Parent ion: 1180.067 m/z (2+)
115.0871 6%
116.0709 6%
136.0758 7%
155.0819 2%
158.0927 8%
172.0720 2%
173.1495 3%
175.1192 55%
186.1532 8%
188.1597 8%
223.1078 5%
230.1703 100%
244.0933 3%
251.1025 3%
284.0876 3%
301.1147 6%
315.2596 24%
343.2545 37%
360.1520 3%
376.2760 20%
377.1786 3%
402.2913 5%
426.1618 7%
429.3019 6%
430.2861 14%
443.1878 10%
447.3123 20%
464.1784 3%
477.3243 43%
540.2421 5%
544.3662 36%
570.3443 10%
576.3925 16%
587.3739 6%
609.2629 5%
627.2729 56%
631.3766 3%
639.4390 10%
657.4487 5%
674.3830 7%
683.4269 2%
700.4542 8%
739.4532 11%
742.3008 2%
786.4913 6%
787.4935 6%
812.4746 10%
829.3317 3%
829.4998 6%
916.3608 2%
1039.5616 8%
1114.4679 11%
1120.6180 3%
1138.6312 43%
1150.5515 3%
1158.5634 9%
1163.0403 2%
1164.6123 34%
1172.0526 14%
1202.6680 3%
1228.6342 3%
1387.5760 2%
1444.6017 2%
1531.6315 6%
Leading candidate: unassigned
Measured neutral mass: 2358.119 Da

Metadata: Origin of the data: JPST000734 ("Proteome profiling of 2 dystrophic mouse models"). Taxon: Mus musculus. The sample: strain: C57BL/6 background; material: tibialis anterior muscle; health: mixed: healthy and Duchenne muscular dystrophy models; time: 80 weeks of age; multiplexed genotypes: wild type, mdx, mdx52 (3 mice each); fraction: IEF fraction 16. Protease used: trypsin. Instrument: Q Exactive, HCD.